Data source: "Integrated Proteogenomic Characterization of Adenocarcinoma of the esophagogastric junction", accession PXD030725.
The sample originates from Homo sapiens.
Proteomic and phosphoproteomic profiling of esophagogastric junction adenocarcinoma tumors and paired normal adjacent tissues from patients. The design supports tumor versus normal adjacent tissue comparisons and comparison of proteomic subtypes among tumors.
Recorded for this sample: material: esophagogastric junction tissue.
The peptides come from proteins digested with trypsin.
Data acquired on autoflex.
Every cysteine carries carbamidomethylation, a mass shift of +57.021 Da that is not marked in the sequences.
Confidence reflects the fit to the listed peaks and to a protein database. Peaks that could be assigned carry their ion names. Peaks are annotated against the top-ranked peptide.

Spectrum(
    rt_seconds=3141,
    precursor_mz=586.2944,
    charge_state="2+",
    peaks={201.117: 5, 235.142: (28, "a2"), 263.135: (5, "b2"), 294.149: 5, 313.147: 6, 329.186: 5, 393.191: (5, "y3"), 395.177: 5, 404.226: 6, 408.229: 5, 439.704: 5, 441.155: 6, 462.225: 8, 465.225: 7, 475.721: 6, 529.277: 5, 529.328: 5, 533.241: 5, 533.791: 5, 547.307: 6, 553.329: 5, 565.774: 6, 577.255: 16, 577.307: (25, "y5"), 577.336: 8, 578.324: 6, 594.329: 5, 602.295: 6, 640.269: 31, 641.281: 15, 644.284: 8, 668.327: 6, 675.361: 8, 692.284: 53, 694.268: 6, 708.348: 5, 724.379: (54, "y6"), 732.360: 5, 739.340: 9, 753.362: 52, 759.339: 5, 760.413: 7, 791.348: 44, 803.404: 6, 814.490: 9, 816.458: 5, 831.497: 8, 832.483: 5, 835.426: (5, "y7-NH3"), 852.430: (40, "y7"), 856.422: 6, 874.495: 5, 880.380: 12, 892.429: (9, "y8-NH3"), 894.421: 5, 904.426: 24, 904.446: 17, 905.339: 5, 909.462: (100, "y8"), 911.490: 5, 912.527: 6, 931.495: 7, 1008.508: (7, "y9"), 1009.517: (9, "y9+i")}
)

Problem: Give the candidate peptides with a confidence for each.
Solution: {"YVGQFLASMR": "confident"}

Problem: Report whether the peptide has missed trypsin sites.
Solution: No.